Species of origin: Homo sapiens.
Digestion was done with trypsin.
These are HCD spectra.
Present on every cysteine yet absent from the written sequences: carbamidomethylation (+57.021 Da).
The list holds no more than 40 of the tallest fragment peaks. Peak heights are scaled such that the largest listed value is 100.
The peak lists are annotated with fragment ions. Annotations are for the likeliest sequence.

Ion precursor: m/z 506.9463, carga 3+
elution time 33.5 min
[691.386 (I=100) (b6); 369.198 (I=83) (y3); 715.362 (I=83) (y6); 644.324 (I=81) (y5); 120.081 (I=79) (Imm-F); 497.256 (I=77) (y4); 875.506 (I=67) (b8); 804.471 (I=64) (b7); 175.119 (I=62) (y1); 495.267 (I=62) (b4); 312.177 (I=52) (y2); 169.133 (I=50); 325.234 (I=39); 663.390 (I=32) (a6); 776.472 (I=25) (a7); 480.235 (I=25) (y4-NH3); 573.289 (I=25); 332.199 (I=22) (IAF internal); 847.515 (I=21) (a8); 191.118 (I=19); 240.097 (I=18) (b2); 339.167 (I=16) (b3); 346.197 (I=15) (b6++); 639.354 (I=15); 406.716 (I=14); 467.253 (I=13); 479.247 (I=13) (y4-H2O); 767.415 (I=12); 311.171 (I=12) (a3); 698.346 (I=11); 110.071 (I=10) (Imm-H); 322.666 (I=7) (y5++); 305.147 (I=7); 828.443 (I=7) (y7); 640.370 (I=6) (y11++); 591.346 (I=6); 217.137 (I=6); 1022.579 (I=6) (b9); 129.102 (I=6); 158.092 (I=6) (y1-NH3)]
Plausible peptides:
1. [Gln->pyro-Glu]-QQVRPVIAFQGHR: 99%
Elemental formula: C68H107N23O17
Theoretical neutral mass: 1517.8215 Da
Cleavages seen: 10 of 12
Source protein: RNA polymerase II elongation factor ELL3 (ELL3, Q9HB65)
Location: 43-55
Taxon: Homo sapiens
Residues whose order the peaks leave open: Q1-Q2, P5-V6